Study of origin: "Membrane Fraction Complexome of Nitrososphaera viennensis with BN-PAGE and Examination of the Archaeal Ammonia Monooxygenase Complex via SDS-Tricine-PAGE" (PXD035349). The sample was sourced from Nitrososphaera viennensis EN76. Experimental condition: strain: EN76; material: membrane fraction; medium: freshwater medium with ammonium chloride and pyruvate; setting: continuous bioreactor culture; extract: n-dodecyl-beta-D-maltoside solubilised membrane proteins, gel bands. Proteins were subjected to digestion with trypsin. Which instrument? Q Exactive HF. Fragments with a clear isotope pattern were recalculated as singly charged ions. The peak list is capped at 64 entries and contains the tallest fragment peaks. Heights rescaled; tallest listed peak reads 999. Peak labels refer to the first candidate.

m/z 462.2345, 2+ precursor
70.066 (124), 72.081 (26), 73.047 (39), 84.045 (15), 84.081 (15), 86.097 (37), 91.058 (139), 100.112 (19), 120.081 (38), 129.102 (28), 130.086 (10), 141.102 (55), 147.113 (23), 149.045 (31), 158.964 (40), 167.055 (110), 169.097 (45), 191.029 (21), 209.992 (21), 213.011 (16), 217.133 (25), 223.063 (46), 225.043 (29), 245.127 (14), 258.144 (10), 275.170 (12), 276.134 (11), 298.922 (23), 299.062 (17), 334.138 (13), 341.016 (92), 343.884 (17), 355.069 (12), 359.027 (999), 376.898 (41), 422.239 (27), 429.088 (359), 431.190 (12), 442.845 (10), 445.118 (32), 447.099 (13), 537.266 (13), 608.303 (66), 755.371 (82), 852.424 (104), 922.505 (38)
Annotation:
y1: 147.113
y2: 275.170
y3: 422.239
y4: 537.266
y5: 608.303
y6: 755.371
y7: 852.424
b2: 169.097
y1-H2O: 129.102
y1-NH3: 130.086
y2-NH3: 258.144
a2: 141.102
internal-FAD: 334.138
internal-PFAD: 431.190
immonium P: 70.066
immonium Q-NH3: 84.045
immonium K-NH3: 84.081
immonium F: 120.081
Candidates:
1) APFADFQK | 0.99
Mods: none; Chemical formula: C44H62N10O12; Backbone bonds with an ion: 7 of 7; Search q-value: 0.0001; Protein: Uncharacterized protein (NVIE_013660, A0A060HJZ5); Precursor neutral mass: 922.454 Da